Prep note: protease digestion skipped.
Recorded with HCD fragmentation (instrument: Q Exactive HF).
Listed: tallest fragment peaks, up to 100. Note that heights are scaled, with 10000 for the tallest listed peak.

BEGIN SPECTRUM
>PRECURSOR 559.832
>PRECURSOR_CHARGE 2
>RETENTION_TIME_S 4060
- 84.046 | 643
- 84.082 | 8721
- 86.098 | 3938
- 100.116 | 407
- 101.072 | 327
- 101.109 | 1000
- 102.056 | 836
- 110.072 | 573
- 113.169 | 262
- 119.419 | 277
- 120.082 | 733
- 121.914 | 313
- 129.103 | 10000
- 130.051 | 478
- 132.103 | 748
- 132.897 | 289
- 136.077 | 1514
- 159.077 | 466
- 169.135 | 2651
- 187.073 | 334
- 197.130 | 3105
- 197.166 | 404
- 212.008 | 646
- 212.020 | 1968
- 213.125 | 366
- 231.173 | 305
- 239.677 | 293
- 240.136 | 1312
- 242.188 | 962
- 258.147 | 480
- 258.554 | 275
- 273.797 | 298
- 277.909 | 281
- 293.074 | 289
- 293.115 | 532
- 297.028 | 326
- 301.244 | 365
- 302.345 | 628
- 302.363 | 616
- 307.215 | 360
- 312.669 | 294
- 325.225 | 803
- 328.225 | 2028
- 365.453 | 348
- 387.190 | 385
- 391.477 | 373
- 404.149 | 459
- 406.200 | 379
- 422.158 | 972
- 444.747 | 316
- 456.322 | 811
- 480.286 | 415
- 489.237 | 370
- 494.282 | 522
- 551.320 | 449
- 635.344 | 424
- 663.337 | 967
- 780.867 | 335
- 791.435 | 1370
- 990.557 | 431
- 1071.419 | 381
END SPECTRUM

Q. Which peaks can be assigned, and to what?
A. y1 +L 132.10, y2 +V 231.17, y3 +P 328.23, y4 +K 456.32, y8 990.56, b2 +KE 258.15, b3 +E 387.19, b5 +YL 663.34, b6 +K 791.44, b7++ +P 444.75, b8++ +V 494.28, b2-H2O 240.14, a1 101.11, a5 635.34, prec-NH3++ 551.32, KPV internal 325.23, EEY-H2O internal 404.15, EYL internal 406.20, EEY internal 422.16, imm. E-H2O 84.05, imm. K-NH3 84.08, imm. L/I 86.10, imm. E 102.06, imm. Y 136.08

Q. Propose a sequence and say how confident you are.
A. KEEYLKPVL
ID confidence: very high, 99%
Also possible: -

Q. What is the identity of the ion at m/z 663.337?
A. m/z 663.337 represents b5, namely the first 5 residues (KEEYL), charge 1+.

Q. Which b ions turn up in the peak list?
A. b2, b3, b5, b6, b7 and b8.

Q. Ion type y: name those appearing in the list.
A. y1, y2, y3, y4 and y8.

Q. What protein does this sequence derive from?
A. Protein arginine N-methyltransferase 3 (PRMT3, O60678), residues 117 to 125.